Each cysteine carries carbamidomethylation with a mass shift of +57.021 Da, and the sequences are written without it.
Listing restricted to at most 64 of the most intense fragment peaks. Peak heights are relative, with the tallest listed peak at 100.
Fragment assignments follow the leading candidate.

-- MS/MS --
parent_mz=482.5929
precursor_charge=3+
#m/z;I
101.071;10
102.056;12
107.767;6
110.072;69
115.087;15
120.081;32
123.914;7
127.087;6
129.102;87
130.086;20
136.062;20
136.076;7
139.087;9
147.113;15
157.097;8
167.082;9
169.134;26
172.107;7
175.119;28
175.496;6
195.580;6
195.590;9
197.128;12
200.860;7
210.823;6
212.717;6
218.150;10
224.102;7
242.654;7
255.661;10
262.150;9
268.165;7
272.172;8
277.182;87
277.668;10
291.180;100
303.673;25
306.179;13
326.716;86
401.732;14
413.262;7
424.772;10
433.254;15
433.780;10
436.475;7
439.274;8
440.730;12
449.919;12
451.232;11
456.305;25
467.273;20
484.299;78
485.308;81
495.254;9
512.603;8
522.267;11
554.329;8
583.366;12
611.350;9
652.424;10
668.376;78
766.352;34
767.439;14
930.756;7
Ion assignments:
147.113 → y1
218.150 → y2
485.308 → y5
766.352 → y8
413.262 → b4
484.299 → b5
242.654 → b5^2+
291.180 → b6^2+
129.102 → y1-H2O
130.086 → y1-NH3
554.329 → y6-H3PO4
277.668 → y6-H3PO4^2+
611.350 → y7-H3PO4
306.179 → y7-H3PO4^2+
668.376 → y8-H3PO4
767.439 → y9-H3PO4
467.273 → b5-NH3
456.305 → a5
268.165 → internal-APV
Sequences that fit:
- KRAGAPVGGS[Phospho]PGLAK (99%)
Chemical formula: C59H105N20O20P
Monoisotopic mass: 1444.7552 Da
Precursor error: +1.2 ppm
Taxon: Homo sapiens
Precursor neutral mass: 1444.757 Da

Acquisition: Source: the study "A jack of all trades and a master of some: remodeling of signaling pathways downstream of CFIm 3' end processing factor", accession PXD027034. Taxon: Homo sapiens. The sample: material: cultured cells (cell line). Recorded on Q Exactive HF.